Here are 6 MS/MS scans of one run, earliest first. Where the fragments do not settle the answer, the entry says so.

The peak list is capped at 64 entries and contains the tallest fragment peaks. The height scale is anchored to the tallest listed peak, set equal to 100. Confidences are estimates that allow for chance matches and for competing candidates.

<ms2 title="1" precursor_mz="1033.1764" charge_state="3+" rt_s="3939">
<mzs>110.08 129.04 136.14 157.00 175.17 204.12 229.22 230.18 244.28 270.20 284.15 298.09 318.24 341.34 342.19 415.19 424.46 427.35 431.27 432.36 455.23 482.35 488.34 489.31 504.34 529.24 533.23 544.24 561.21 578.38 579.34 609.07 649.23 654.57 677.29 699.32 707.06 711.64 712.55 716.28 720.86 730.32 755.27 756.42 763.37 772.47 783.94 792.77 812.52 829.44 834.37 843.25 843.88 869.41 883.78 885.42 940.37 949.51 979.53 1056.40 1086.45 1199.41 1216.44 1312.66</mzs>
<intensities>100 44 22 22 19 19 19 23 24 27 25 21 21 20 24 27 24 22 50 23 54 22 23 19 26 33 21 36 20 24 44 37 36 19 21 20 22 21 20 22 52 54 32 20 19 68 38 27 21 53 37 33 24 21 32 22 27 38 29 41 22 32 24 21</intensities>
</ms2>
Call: RANLPGYLGNC(+57.02)HSSGTVILDQLGEEHMK as its M+1 isotope (confidence 0.99)
Ion assignments:
ion	m/z
imm H	110.08
a(1) or y(1)-H2O	129.04
imm Y	136.14
b(3)	342.19
y(3)	415.19
b(4)	455.23
b(15)³⁺ or b(10)²⁺	529.24
y(4)	544.24
b(11)²⁺ or b(6)	609.07
b(12)²⁺	677.29
b(13)²⁺	720.86
y(6)	730.32
b(14)-H2O²⁺ or b(7)-NH3	755.27
b(7)	772.47
b(15)-H2O²⁺ or b(22)-H2O³⁺	783.94
b(15)²⁺	792.77
b(16)-H2O²⁺	834.37
b(16)²⁺	843.88
b(8)	885.42
b(18)²⁺	949.51
b(10)	1056.40
y(9)	1086.45
y(10)	1199.41
b(11)	1216.44
y(11)	1312.66

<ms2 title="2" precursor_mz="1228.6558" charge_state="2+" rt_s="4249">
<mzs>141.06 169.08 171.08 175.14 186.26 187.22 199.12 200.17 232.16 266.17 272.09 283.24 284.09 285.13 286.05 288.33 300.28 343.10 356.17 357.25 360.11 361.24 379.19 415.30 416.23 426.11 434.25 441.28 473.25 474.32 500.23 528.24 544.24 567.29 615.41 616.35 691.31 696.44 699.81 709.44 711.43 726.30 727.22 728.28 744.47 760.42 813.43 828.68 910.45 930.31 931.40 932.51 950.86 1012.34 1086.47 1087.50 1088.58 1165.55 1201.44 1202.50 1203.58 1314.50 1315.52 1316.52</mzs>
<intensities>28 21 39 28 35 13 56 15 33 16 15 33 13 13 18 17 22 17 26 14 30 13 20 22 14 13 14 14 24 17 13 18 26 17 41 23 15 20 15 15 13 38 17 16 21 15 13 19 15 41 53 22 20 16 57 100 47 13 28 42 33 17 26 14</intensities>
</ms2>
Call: VVINK(+57.02)DTTTIIDGVGEEAAIQGR (confidence 0.70)
Ion assignments:
ion	m/z
a(2)	171.08
y(1)	175.14
b(2)	199.12
y(2)	232.16
y(3)-NH3	343.10
y(3)	360.11
b(4)	426.11
y(4)	473.25
y(5)	544.24
y(6)	615.41
b(6)-NH3	709.44
b(6)	726.30
b(6)+i	727.22
y(7)	744.47
b(8)-H2O	910.45
y(9)	930.31
b(9)-NH3 or y(10)-NH3	1012.34
y(11)	1086.47
y(12)	1201.44
y(13)	1314.50

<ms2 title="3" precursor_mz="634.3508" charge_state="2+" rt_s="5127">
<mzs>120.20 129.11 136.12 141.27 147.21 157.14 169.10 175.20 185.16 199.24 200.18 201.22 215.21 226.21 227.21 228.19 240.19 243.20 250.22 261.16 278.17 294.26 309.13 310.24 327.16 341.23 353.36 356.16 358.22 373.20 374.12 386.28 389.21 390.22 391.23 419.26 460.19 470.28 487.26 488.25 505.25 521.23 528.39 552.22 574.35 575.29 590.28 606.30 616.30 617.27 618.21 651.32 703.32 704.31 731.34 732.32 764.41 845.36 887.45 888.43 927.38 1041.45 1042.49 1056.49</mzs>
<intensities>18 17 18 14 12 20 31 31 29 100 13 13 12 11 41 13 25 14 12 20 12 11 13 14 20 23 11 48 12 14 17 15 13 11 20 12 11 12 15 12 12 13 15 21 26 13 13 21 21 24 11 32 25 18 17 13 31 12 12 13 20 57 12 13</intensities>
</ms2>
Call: LINYLVDE(+14.02)FK (confidence 0.85)
Ion assignments:
ion	m/z
imm F	120.20
y(1)-H2O	129.11
imm Y	136.12
y(1)	147.21
a(2)	199.24
b(2)	227.21
y(2)	294.26
b(3)	341.23
b(4)-NH3	487.26
y(8)²⁺	521.23
y(4)	552.22
b(5)	617.27
b(5)+i	618.21
y(5)	651.32
y(6)	764.41
y(7)	927.38
y(8)	1041.45
y(8)+i	1042.49

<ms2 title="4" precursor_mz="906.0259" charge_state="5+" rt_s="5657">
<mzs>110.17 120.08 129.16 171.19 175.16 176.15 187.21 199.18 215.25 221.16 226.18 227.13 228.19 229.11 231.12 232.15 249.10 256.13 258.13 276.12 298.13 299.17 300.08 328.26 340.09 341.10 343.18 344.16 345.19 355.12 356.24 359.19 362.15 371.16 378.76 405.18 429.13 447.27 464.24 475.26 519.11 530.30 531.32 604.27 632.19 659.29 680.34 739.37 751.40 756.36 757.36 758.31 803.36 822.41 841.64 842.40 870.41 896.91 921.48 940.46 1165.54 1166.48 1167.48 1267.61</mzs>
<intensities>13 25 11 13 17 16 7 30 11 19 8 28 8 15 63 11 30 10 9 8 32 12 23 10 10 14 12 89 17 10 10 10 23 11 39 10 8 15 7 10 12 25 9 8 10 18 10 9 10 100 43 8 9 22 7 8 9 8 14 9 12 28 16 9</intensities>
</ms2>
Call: FTLLPTC(+57.02)C(+57.02)LGNC(+57.02)DKGPNMMIDEDTHSHLTPEAIPELLER as its M+1 isotope (confidence 0.55); FTLLPTC(+57.02)C(+57.02)LGNC(+57.02)DKGPN(+0.98)MMIDEDTHSHLTPEAIPELLER (confidence 0.15); FTLLPTC(+57.02)C(+57.02)LGN(+0.98)C(+57.02)DKGPNMMIDEDTHSHLTPEAIPELLER (confidence 0.15)
The 1 Da shift has two readings: isotope or deamidation.
Ion assignments (best match):
ion	m/z
imm F	120.08
y(1)	175.16
a(2)	221.16
b(2)-H2O	231.12
b(2)	249.10
b(3)-H2O	344.16
b(3)	362.15
y(6)²⁺	378.76
a(4)	447.27
b(4)	475.26
y(4)	530.30
y(4)+i	531.32
y(5)	659.29
y(6)-NH3	739.37
y(6)	756.36
y(6)+i	757.36
y(8)	940.46
y(10)	1166.48
y(10)+i	1167.48
y(11)	1267.61

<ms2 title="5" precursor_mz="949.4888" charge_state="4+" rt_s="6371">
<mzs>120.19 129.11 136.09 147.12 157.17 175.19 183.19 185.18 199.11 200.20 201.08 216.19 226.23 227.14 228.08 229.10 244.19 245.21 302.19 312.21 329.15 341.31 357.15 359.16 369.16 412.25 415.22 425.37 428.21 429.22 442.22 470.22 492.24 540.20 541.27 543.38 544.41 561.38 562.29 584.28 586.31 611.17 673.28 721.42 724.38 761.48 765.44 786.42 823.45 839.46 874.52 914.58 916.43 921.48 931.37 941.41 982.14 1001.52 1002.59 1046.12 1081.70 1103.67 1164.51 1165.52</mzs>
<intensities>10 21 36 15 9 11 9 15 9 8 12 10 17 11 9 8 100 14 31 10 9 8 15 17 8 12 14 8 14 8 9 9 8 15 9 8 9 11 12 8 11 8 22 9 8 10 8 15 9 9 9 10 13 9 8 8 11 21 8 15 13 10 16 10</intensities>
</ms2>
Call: SDVLFNFNK(+57.02)STLKPEGQQALDQLYSQLSNLDPK (confidence 0.35); SDVLFNFNKSTLK(+57.02)PEGQQALDQLYSQLSNLDPK (confidence 0.35)
The fragments leave the site open.
Ion assignments (best match):
ion	m/z
imm F	120.19
y(1)-H2O	129.11
imm Y	136.09
y(1)	147.12
y(2)	244.19
b(3)	302.19
y(3)-H2O	341.31
y(3)	359.16
b(4)	415.22
y(9)-H2O²⁺	492.24
b(5)	562.29
y(5)	586.31
y(6)	673.28
y(7)	786.42
b(7)	823.45
y(8)	914.58
b(17)²⁺	982.14
y(9)	1001.52
y(9)+i	1002.59
b(18)²⁺	1046.12
b(19)²⁺	1081.70
y(10)	1164.51
y(10)+i	1165.52

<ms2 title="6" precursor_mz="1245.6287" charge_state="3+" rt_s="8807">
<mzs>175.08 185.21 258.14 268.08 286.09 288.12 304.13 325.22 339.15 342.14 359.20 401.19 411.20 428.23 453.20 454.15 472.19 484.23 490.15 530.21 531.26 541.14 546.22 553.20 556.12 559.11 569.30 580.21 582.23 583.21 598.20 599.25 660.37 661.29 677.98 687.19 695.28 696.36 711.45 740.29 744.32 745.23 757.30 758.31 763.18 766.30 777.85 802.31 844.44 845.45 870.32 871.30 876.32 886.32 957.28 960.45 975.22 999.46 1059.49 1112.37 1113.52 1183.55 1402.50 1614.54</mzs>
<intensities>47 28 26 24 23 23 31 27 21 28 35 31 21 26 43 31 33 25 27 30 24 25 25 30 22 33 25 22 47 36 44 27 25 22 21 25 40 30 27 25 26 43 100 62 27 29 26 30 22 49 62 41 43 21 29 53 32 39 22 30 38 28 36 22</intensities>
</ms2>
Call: GVAFDLDGTLVDSAPGLAAAVDM(+15.99)ALYALELPVAGEER as its M+2 isotope (confidence 0.90)
Ion assignments:
ion	m/z
y(1)	175.08
y(2)-H2O	286.09
y(2)	304.13
b(5)-H2O or y(4)-H2O	472.19
y(4) or b(5)	490.15
y(6)	660.37
y(7)-NH3	740.29
y(7)	757.30
y(7)+i	758.31
y(14)²⁺	766.30
y(8)	870.32
y(8)+i	871.30
b(9)	876.32
b(19)²⁺	886.32
y(9)	999.46
y(11)	1183.55

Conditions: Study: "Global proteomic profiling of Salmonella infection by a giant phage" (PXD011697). The sample was obtained from Salmonella phage SPN3US. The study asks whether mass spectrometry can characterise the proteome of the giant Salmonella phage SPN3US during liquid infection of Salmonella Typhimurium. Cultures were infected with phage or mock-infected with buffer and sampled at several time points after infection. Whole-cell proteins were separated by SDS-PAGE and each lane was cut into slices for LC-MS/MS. Recorded for this sample: material: cells; medium: M9CA medium with glucose. The digesting enzyme was trypsin. Instrument used: Orbitrap Fusion Lumos. Low-resolution MS/MS; allow 0.5 m/z on fragment masses.